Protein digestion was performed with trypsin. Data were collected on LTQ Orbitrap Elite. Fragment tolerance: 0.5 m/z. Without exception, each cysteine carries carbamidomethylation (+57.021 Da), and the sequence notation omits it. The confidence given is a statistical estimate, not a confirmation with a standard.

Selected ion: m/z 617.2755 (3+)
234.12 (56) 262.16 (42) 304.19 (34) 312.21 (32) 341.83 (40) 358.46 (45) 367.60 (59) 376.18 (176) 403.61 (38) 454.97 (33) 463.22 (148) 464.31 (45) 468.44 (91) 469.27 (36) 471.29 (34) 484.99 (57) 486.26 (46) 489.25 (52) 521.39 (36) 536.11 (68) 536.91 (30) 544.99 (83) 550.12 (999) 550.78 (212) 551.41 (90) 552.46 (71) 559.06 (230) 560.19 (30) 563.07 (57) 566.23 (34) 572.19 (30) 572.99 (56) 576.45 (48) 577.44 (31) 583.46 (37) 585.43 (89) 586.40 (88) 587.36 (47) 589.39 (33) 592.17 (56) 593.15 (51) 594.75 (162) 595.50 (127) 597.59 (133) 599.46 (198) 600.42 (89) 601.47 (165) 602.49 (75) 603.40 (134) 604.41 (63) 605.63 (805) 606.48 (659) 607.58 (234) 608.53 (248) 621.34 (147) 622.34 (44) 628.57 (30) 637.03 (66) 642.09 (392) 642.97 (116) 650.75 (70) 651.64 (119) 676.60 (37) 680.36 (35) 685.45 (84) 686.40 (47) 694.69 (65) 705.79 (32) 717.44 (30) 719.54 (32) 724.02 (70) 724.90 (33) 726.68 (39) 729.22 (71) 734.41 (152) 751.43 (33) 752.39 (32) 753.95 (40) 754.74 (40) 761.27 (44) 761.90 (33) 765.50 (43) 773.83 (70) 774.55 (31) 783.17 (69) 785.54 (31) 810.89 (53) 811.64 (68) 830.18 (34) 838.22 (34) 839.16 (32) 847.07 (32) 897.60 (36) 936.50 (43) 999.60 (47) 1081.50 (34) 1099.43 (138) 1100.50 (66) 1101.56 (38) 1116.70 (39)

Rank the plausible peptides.
- QTNPHMDEYLASSNSR | almost certain

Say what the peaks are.
m/z 262.16: y2
m/z 376.18: y3
m/z 463.22: y4
m/z 550.12: y5
m/z 621.34: y6
m/z 734.41: y7
m/z 810.89: y14 2+
m/z 559.06: b9 2+
m/z 650.75: b11 2+
m/z 1099.43: b9-NH3
m/z 685.45: b12-H2O 2+
m/z 464.31: y4 iso1
m/z 622.34: y6 iso1
m/z 1100.50: b9-NH3 iso1

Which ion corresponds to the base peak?
That's y5 at m/z 550.12, in other words the last 5 residues (SSNSR), charge 1+.